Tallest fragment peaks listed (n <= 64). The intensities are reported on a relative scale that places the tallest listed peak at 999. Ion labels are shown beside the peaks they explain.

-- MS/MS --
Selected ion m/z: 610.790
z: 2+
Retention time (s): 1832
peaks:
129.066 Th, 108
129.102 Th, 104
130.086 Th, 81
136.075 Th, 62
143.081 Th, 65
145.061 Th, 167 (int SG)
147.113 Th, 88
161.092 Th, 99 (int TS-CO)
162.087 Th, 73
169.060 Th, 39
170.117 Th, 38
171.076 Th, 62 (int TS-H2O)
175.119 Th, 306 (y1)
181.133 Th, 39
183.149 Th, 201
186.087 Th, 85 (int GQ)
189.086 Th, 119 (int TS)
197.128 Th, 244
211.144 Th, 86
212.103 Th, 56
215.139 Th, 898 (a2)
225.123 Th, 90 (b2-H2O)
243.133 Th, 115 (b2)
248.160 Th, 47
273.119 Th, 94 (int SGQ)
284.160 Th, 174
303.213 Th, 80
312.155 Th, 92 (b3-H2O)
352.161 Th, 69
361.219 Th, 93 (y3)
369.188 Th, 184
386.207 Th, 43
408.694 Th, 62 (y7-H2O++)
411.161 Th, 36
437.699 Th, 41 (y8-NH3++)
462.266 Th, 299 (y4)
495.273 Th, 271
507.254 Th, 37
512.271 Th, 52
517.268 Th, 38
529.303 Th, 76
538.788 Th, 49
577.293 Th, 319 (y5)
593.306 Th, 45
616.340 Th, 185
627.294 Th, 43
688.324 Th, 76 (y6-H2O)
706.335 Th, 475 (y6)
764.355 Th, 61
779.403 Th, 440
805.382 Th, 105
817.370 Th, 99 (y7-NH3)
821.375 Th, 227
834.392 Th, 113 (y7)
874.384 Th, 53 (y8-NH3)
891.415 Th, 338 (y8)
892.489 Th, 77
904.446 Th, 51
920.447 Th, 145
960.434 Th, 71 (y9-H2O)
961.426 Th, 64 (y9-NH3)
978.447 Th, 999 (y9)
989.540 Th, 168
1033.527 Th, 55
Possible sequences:
#1 EISGQEDTSVR, firm, 99%
Modified residues: none | Formula: C48H81N15O22 | Share of listed intensity explained: 56%

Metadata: Sample organism: Marchantia polymorpha. Enzyme: trypsin. MS instrument: Orbitrap Exploris 480 | fragmentation: HCD.